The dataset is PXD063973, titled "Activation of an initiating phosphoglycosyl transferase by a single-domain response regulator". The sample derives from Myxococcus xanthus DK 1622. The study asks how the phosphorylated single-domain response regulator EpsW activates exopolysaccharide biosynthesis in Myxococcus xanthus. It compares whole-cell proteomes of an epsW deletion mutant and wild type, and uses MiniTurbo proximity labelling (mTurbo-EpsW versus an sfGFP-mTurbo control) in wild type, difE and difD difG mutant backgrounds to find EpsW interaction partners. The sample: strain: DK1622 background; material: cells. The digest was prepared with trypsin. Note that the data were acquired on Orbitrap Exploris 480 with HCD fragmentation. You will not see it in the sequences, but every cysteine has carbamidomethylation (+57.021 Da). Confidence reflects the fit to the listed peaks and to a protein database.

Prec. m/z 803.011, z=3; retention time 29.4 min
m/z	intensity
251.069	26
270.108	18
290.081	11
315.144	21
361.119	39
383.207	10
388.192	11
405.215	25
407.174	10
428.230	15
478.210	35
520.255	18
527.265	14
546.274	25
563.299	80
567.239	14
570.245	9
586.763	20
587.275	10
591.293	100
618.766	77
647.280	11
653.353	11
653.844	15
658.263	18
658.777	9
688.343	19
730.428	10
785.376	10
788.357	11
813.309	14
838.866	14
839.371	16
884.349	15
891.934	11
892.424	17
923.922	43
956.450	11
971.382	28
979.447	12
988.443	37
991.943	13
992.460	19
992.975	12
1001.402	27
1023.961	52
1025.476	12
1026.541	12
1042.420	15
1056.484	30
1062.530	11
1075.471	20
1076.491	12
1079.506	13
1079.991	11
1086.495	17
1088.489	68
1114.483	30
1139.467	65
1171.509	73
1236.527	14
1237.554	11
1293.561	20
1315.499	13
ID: none found
Measured neutral mass: 2406.011 Da